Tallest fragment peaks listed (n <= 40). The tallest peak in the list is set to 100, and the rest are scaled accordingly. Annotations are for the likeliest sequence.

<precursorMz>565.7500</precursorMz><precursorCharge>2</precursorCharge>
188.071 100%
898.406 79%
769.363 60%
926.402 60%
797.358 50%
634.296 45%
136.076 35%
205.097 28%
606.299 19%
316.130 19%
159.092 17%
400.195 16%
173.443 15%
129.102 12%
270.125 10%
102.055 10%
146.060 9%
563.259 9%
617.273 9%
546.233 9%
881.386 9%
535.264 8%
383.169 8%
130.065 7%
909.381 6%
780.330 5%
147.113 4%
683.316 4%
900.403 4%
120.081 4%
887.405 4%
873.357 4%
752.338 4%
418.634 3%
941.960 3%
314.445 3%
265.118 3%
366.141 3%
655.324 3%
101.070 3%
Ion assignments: 205.097 is y1, 887.405 is y6, 400.195 is b3, 563.259 is b4, 634.296 is b5, 797.358 is b6, 926.402 is b7, 316.130 is y2-H2O, 383.169 is b3-NH3, 546.233 is b4-NH3, 617.273 is b5-NH3, 780.330 is b6-NH3, 909.381 is b7-NH3, 535.264 is a4, 606.299 is a5, 769.363 is a6, 898.406 is a7, 102.055 is E immonium, 136.076 is Y immonium, 159.092 is W immonium
Top hit: NERYAYEW (confident, 99%)
Chemical formula: C52H67N13O16
Theoretical neutral mass: 1129.4829 Da
Share of listed intensity explained: 70%
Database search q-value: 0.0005
Protein match: Synergin gamma (SYNRG, Q9UMZ2)
Location: 1124-1131
Taxon: Homo sapiens
Order taken from the database: N1-E2

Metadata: The sample originates from Homo sapiens. Data were acquired on peptides that had not been treated with a protease. What were the spectra measured on? Orbitrap Fusion.